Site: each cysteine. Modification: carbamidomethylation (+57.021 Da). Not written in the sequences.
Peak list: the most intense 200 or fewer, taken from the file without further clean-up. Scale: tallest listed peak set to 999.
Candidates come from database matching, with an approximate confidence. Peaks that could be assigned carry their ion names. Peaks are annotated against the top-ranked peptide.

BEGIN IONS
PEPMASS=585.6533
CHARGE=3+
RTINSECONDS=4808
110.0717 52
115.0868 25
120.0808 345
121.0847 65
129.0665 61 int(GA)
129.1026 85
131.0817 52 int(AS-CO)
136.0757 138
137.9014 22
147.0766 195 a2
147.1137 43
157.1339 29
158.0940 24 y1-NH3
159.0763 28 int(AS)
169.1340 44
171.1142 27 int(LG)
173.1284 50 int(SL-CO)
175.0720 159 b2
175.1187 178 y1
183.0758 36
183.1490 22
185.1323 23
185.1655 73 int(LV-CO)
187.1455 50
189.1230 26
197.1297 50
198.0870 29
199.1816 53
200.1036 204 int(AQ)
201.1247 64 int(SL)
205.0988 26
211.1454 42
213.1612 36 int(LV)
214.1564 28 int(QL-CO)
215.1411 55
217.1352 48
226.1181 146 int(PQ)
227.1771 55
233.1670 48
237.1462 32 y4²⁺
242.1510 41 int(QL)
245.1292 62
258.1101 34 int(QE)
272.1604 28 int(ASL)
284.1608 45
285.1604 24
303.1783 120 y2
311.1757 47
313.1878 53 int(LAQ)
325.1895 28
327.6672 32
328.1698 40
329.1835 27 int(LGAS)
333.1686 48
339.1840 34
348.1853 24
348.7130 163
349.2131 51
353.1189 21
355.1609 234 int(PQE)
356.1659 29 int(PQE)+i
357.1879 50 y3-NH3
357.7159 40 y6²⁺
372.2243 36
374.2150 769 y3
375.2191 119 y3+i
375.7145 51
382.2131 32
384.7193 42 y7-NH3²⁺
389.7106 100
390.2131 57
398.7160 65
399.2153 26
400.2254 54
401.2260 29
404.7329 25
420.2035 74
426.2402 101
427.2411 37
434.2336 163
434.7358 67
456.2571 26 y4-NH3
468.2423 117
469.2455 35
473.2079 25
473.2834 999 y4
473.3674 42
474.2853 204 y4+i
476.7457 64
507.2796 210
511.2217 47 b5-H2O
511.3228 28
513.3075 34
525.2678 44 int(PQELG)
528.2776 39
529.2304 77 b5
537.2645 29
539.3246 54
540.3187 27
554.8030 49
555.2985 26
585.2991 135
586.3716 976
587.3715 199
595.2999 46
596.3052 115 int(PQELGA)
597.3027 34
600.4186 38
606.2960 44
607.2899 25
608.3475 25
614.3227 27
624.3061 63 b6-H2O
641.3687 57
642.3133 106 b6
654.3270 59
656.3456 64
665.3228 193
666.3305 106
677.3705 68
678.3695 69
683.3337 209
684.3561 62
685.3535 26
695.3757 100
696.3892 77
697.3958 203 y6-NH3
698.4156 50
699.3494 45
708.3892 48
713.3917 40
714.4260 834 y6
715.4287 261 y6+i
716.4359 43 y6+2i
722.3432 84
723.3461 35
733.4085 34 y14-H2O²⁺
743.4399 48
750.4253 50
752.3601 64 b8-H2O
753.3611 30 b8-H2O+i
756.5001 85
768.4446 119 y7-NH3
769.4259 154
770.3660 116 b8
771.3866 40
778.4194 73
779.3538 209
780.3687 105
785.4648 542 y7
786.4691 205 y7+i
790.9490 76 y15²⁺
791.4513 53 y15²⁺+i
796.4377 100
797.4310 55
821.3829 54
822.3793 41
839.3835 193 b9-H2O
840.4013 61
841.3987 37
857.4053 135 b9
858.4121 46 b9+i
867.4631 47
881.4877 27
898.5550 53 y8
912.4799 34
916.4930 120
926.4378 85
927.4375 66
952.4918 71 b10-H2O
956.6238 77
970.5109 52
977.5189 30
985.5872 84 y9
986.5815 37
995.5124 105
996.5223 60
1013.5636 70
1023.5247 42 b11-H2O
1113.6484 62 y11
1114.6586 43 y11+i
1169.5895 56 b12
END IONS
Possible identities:
- SSPQELGASLAQLVAQR 0.99
Theoretical neutral mass: 1753.9323 Da | Precursor error: +3.3 ppm | Measured neutral mass: 1753.938 Da | Stretches of unproven order: P3-E5, G7-A8

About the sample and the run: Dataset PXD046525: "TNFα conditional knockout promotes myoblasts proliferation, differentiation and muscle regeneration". Sample: Mus musculus. Conditions of this sample: material: primary myoblasts; genotype: floxed control (Tnf flox); time: 2 days differentiation; extract: cytoplasmic protein fraction. The digest was prepared with trypsin. For these measurements the instrument was Orbitrap Exploris 480 and fragmentation was done by HCD.